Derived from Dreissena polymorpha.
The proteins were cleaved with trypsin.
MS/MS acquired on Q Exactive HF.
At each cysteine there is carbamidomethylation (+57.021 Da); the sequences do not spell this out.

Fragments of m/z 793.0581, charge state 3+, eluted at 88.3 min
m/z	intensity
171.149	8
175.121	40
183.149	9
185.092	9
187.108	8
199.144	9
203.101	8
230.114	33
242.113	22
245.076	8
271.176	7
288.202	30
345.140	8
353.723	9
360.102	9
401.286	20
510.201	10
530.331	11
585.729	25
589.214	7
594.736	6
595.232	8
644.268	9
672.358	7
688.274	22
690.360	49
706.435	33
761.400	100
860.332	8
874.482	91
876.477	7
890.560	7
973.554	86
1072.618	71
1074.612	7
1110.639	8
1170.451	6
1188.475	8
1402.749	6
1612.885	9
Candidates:
1. TQDDEVGDGTTSVVVLACELLR [firm]
Modifications: only the fixed ones
Molecular formula: C98H165N27O39S
Matched intensity: 78%
Backbone bonds with an ion: 14 of 21
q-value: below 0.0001
Protein: CCT-beta (DPMN_052626, A0A9D4CLM0)
Taxon: Dreissena polymorpha
Measured neutral mass: 2376.152 Da
Peak annotations:
171.149	8	int(VV-28)
175.121	40	y1
183.149	9	n/a
185.092	9	int(TT-18)
187.108	8	int(SV)
199.144	9	int(VV)
203.101	8	int(TT)
230.114	33	b2
242.113	22	n/a
245.076	8	int(DE)
271.176	7	y2-17
288.202	30	y2
345.140	8	b3
353.723	9	n/a
360.102	9	int(DDE)
401.286	20	y3
510.201	10	n/a
530.331	11	y4
585.729	25	n/a
589.214	7	b5
594.736	6	n/a
595.232	8	n/a
644.268	9	n/a
672.358	7	y5-18
688.274	22	b6
690.360	49	y5
706.435	33	n/a
761.400	100	y6
860.332	8	b8
874.482	91	y7
876.477	7	n/a
890.560	7	n/a
973.554	86	y8
1072.618	71	y9
1074.612	7	n/a
1110.639	8	n/a
1170.451	6	n/a
1188.475	8	b12-18
1402.749	6	n/a
1612.885	9	n/a